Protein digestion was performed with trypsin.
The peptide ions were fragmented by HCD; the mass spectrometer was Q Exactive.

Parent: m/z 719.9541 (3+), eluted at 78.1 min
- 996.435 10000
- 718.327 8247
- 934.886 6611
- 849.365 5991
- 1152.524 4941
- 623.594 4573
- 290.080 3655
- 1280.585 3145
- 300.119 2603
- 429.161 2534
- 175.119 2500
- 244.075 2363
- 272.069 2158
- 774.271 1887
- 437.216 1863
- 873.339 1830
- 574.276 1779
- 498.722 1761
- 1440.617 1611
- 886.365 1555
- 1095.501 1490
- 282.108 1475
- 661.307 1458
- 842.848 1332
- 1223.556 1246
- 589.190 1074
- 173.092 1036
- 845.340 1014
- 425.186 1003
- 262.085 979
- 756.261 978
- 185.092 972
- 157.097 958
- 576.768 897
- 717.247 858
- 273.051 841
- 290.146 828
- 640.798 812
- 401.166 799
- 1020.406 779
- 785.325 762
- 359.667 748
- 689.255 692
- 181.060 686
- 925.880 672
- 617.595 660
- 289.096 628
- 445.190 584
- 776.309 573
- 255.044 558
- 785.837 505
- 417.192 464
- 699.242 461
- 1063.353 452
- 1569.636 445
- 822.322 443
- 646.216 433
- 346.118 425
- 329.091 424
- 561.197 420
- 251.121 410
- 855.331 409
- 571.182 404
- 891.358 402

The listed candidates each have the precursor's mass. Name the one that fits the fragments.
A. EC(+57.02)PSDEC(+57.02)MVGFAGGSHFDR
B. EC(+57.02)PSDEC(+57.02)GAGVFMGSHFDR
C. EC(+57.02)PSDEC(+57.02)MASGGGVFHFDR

EC(+57.02)PSDEC(+57.02)GAGVFMGSHFDR, option B.

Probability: 99%
Marked peaks:
* 157.097 = GV internal
* 175.119 = y1
* 185.092 = PS internal
* 262.085 = a2
* 272.069 = b2-H2O
* 282.108 = PSD-H2O internal
* 289.096 = C(+57.02)GA internal
* 290.080 = b2
* 290.146 = y2
* 300.119 = PSD internal
* 346.118 = C(+57.02)GAG internal
* 359.667 = y6 2+
* 425.186 = y7 2+
* 429.161 = PSDE internal
* 437.216 = y3
* 498.722 = y8 2+
* 561.197 = a5
* 571.182 = b5-H2O
* 574.276 = y4
* 576.768 = y10 2+
* 589.190 = b5
* 623.594 = y17 3+
* 640.798 = y12 2+
* 646.216 = PSDEC(+57.02)G internal
* 661.307 = y5
* 718.327 = y6
* 785.325 = y14 2+
* 842.848 = y15 2+
* 849.365 = y7
* 886.365 = y16 2+
* 925.880 = y17-H2O 2+
* 934.886 = y17 2+
* 996.435 = y8
* 1063.353 = b10
* 1095.501 = y9
* 1152.524 = y10
* 1223.556 = y11
* 1280.585 = y12
* 1440.617 = y13
* 1569.636 = y14